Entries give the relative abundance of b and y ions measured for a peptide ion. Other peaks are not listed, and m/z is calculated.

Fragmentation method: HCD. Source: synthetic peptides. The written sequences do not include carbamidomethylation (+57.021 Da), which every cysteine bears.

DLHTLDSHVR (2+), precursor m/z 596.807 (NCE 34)
175.119 45 y(1)
229.118 1 b(2)
274.187 4 y(2)
348.172 14 b(6)++
366.177 35 b(3)
411.246 3 y(3)
460.217 1 b(8)++
467.225 9 b(4)
482.752 42 y(8)++
498.278 39 y(4)
539.294 4 y(9)++
580.309 2 b(5)
613.305 26 y(5)
695.336 4 b(6)
726.389 40 y(6)
827.437 100 y(7)
964.496 13 y(8)
1018.495 2 b(9)

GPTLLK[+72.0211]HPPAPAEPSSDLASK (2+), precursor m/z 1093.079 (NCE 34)
147.113 5 y(1)
234.145 14 y(2)
256.129 6 b(3)
305.182 13 y(3)
369.213 6 b(4)
418.266 12 y(4)
482.297 8 b(5)
620.325 5 y(6)
682.413 10 b(6)
683.846 7 y(14)++
804.410 30 y(8)
819.472 50 b(7)
1084.615 6 b(10)
1101.542 24 y(11)
1172.579 4 y(12)
1269.632 12 y(13)
1366.685 100 y(14)
1381.747 17 b(13)
1503.744 11 y(15)
1767.891 4 b(17)

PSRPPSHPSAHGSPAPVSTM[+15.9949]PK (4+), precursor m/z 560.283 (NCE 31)
147.113 2 y(1)
244.166 23 y(2)
311.669 2 b(6)++
341.193 5 b(3)
380.198 13 b(7)++
384.528 11 b(11)+++
388.205 92 y(7)++
391.201 8 y(3)
403.535 27 b(12)+++
428.725 5 b(8)++
432.546 38 b(13)+++
432.552 38 y(13)+++
464.897 12 b(14)+++
472.241 20 b(9)++
472.250 20 y(9)++
488.576 21 b(15)+++
492.249 23 y(4)
507.759 16 b(10)++
576.289 2 b(11)++
579.281 55 y(5)
604.800 8 b(12)++
622.331 9 b(6)
633.312 10 y(19)+++
648.316 100 b(13)++
648.324 100 y(13)++
678.349 30 y(6)
732.361 28 b(15)++
740.367 9 y(15)++
759.390 20 b(7)
775.402 69 y(7)
846.439 10 y(8)
943.474 14 b(9)
943.492 14 y(9)
1014.512 4 b(10)

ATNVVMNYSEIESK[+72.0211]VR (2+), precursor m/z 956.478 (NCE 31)
173.092 8 b(2)
175.119 26 y(1)
274.187 10 y(2)
287.135 86 b(3)
386.203 100 b(4)
474.303 8 y(3)
485.272 32 b(5)
561.336 29 y(4)
591.804 1 y(9)++
616.312 9 b(6)
690.378 24 y(5)
714.345 5 y(11)++
730.355 2 b(7)
803.462 30 y(6)
869.422 1 b(15)++
870.435 2 y(14)++
893.419 8 b(8)
932.505 23 y(7)
980.451 4 b(9)
1019.537 55 y(8)
1182.600 40 y(9)
1296.643 71 y(10)
1427.683 96 y(11)
1526.752 42 y(12)
1625.820 3 y(13)

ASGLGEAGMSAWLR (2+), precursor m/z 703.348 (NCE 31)
159.076 13 b(2)
175.119 22 y(1)
216.098 31 b(3)
288.203 8 y(2)
329.182 11 b(4)
386.203 3 b(5)
446.229 1 y(8)++
474.282 12 y(3)
515.246 5 b(6)
545.319 11 y(4)
586.283 4 b(7)
632.352 22 y(5)
643.305 1 b(8)
763.392 13 y(6)
820.413 65 y(7)
861.377 1 b(10)
891.451 66 y(8)
1020.493 20 y(9)
1077.515 100 y(10)
1118.494 1 b(12)
1190.599 4 y(11)
1247.620 6 y(12)
1334.652 1 y(13)

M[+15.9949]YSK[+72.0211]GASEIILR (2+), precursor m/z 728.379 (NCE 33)
175.119 23 y(1)
288.203 9 y(2)
311.106 33 b(2)
398.138 12 b(3)
401.287 11 y(3)
514.371 10 y(4)
529.814 4 y(9)++
643.414 5 y(5)
655.276 1 b(5)
726.313 1 b(6)
730.446 25 y(6)
801.483 20 y(7)
858.504 100 y(8)
1058.620 45 y(9)
1145.652 71 y(10)
1308.716 9 y(11)

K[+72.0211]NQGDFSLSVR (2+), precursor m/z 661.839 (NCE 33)
175.119 31 y(1)
274.187 7 y(2)
315.166 54 b(2)
361.219 27 y(3)
443.225 17 b(3)
474.303 14 y(4)
500.246 1 b(4)
561.336 30 y(5)
615.273 2 b(5)
708.404 64 y(6)
762.342 1 b(6)
823.431 24 y(7)
880.452 100 y(8)
1008.511 89 y(9)
1122.554 59 y(10)

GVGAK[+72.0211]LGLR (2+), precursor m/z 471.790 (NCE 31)
157.097 46 b(2)
175.119 92 y(1)
214.119 22 b(3)
285.156 12 b(4)
288.203 4 y(2)
299.682 1 b(6)++
329.716 9 y(5)++
345.224 32 y(3)
365.235 4 y(6)++
384.734 1 b(8)++
393.745 7 y(7)++
443.279 7 y(8)++
458.309 45 y(4)
485.272 3 b(5)
598.356 1 b(6)
655.377 1 b(7)
658.425 37 y(5)
729.462 9 y(6)
768.461 1 b(8)
786.483 100 y(7)